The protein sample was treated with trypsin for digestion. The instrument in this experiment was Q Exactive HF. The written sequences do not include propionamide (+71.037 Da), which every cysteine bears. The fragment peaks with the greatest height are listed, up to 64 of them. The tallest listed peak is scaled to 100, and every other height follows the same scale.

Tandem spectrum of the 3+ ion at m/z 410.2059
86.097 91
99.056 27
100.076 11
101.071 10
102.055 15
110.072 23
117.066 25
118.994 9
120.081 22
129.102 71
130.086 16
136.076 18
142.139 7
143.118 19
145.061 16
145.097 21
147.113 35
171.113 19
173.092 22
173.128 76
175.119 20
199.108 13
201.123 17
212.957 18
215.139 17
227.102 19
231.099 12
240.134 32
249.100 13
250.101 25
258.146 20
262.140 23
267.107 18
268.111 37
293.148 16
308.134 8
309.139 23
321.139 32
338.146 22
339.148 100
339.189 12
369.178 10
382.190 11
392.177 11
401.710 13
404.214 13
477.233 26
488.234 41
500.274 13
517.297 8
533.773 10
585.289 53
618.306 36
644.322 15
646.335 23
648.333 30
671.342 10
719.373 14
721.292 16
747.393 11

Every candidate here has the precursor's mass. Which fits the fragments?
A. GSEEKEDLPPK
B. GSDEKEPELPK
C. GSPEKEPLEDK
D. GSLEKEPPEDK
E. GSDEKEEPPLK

GSLEKEPPEDK, candidate D. Matching b and y ions: 3 for A, 2 for B, 3 for C, 8 for D and 2 for E.

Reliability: firm
Peak labels: 86.097 -> Imm-L/I, 102.055 -> Imm-E, 117.066 -> a2, 129.102 -> y1-H2O, 130.086 -> y1-NH3, 145.061 -> b2, 147.113 -> y1, 240.134 -> b3-H2O, 258.146 -> b3, 262.140 -> y2, 293.148 -> y5++, 369.178 -> b4-H2O, 477.233 -> y8-H2O++, 488.234 -> y4, 500.274 -> int(LEKE), 533.773 -> y9-H2O++, 585.289 -> y5, 644.322 -> b6